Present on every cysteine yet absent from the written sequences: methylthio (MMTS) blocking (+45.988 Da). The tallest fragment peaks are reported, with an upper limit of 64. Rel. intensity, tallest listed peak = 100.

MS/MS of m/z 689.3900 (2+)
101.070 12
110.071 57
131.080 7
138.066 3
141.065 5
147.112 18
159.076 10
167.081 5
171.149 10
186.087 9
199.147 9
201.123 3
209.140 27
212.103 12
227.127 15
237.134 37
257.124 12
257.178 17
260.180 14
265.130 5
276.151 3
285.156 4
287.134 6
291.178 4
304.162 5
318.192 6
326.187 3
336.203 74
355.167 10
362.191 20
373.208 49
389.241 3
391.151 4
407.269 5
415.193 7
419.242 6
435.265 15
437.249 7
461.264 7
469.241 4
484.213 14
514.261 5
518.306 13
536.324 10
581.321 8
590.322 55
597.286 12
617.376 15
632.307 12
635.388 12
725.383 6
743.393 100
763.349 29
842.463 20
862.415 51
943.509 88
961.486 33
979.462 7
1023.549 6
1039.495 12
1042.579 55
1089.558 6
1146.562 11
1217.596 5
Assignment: VVHVTVPEQELK (99%)
Modified residues: none
Formula: C62H104N16O19
Theoretical neutral mass: 1376.7664 Da
Precursor error: -0.7 ppm
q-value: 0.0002
Peak labels: 101.07 imm Q, 110.07 imm H, 147.11 y1, 171.15 a2, 201.12 int VT, 209.14 int VH-CO, 237.13 int VH, 336.20 b3, 389.24 y3, 437.25 int VHVT, 518.31 b5-H2O, 536.32 b5, 581.32 y10-H2O++, 590.32 y10++, 597.29 int PEQEL, 617.38 b6-H2O, 635.39 b6, 725.38 y6-H2O, 743.39 y6, 842.46 y7, 943.51 y8, 1042.58 y9
Apparently also in the isolation window: ASAGQVVMMQPEK [z=2] - 159.08 b2, 287.13 b4, 373.21 y3, 415.19 b5, 514.26 b6, 632.31 y5, 763.35 y6, 862.42 y7, 961.49 y8, 1146.56 y10, 1217.60 y11

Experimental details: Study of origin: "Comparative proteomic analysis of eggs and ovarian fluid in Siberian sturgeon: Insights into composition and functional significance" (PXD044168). The analysed material came from Acipenser baerii. The protease here was trypsin. MS used: Orbitrap Exploris 480.